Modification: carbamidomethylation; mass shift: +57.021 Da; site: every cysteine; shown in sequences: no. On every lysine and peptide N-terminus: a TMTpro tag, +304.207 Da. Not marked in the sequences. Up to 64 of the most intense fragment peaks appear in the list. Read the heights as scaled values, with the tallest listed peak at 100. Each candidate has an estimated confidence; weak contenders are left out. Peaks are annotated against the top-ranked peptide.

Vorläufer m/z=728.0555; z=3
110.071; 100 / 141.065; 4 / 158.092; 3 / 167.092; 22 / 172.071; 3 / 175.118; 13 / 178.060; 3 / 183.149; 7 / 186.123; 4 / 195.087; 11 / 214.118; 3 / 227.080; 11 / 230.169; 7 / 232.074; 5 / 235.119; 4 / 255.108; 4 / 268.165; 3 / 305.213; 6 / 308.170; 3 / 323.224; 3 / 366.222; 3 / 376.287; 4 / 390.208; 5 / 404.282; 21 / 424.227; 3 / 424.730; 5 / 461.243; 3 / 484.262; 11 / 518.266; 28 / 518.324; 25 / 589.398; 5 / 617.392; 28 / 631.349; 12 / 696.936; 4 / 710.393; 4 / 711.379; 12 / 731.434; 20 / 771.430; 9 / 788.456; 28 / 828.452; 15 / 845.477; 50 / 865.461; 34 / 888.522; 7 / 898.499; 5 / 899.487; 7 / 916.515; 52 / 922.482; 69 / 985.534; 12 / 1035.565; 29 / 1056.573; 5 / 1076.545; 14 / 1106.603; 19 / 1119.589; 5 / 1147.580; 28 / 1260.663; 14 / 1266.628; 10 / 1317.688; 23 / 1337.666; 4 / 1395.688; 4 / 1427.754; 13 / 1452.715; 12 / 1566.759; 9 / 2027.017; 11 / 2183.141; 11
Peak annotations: 175.118 is y1, 390.208 is y4, 461.243 is y5, 518.266 is y6, 631.349 is y7, 865.461 is y9, 922.482 is y10, 1035.565 is y11, 1106.603 is y12, 1266.628 is y13, 1337.666 is y14, 404.282 is b1, 518.324 is b2, 617.392 is b3, 731.434 is b4, 788.456 is b5, 845.477 is b6, 916.515 is b7, 1076.545 is b8, 1147.580 is b9, 1260.663 is b10, 1317.688 is b11, 158.092 is y1-NH3, 710.393 is y8-H2O, 711.379 is y8-NH3, 424.227 is y9-H2O++, 771.430 is b5-NH3, 828.452 is b6-NH3, 898.499 is b7-H2O, 899.487 is b7-NH3, 376.287 is a1, 589.398 is a3, 888.522 is a7, 1119.589 is a9, 167.092 is int. GH-CO, 172.071 is int. NG, 186.123 is int. NV-CO, 195.087 is int. GH, 214.118 is int. NV, 232.074 is int. AC, 235.119 is int. HP, 268.165 is int. PIG, 308.170 is int. LGH, 110.071 is imm(H), 305.213 is tag ion
Candidate: VNVNGGACALGHPIGASGAR (confident, 99%)
Calculated monoisotopic mass: 2181.1398 Da; Mass error: +2.2 ppm; Intensity explained: 85%; Backbone bonds with an ion: 16 of 19; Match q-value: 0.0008; Observed mass: 2181.145 Da; Stretches of unproven order: H12-P13, S17-A19

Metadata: Protease used: trypsin. Acquisition instrument: Orbitrap Exploris 480. Fragment peaks have been charge-reduced to 1+ wherever their charge could be determined.